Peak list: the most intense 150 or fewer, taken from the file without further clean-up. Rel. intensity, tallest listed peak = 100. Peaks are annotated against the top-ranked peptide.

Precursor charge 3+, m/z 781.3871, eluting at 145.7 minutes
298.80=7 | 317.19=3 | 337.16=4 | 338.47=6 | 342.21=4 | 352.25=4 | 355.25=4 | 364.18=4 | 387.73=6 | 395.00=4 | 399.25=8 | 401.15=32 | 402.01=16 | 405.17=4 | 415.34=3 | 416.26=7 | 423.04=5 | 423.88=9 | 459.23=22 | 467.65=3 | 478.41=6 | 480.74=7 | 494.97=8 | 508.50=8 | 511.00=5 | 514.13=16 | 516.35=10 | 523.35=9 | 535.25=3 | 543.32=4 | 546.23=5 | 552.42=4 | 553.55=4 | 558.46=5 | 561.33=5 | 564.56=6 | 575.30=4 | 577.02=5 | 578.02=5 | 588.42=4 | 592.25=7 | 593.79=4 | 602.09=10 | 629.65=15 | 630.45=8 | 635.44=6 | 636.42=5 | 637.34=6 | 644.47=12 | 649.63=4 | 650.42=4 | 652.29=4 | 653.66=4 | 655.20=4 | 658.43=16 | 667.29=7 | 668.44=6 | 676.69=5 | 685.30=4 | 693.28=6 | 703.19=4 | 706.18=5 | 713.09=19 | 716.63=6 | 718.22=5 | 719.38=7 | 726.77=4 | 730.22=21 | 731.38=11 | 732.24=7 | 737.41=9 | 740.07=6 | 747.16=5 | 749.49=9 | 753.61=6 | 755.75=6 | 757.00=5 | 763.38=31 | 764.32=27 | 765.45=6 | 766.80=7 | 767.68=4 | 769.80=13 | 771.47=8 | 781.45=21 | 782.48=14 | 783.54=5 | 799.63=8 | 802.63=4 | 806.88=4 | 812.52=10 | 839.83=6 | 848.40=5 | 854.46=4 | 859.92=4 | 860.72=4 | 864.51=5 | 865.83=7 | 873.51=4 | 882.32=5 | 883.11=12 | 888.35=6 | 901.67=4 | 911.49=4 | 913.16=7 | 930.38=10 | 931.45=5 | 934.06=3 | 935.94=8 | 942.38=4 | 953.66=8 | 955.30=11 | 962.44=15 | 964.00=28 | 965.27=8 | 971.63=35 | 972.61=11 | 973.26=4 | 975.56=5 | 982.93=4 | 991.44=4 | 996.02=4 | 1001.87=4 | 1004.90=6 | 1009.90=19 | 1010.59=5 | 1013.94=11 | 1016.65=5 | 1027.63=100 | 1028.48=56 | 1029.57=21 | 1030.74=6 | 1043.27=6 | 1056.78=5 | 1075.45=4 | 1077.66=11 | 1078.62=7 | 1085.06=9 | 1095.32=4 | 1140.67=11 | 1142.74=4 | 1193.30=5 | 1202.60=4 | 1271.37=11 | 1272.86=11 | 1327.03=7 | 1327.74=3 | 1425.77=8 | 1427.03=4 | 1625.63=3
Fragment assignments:
- 317.19: b(3)
- 399.25: b(4)-NH3
- 401.15: y(3)
- 416.26: b(4)
- 459.23: b(8)^2+
- 516.35: y(4)
- 602.09: b(10)^2+
- 658.43: b(11)^2+
- 730.22: y(6)
- 731.38: y(6) isotope
- 930.38: y(8)
- 931.45: y(8) isotope
- 962.44: b(17)-H2O^2+
- 964.00: y(16)^2+
- 971.63: b(17)^2+
- 1013.94: y(17)^2+
- 1027.63: y(9)
- 1028.48: y(9) isotope
- 1077.66: y(18)^2+
- 1140.67: y(10)
- 1202.60: b(10)
- 1425.77: y(12)
Best match: STQVYGQDVWLPAETLDLIR + a calcium ion in place of two protons (+37.947 Da) (site open) (prob. 90%)
Protein match: Isocitrate dehydrogenase [NADP] (icd, P08200) | Neutral mass: 2341.139 Da

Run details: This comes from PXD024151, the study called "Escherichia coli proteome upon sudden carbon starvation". The sample was obtained from Escherichia coli. The study compares the proteome of Escherichia coli in exponential growth in LB with cells that were suddenly shifted to carbon-free M9 salts for 4 hours. Each condition has two biological replicates, analysed label-free. The sample: material: cells. The digestion used trypsin. Instrument: LTQ Orbitrap Elite, CID. Fragment m/z values are accurate only to about 0.5.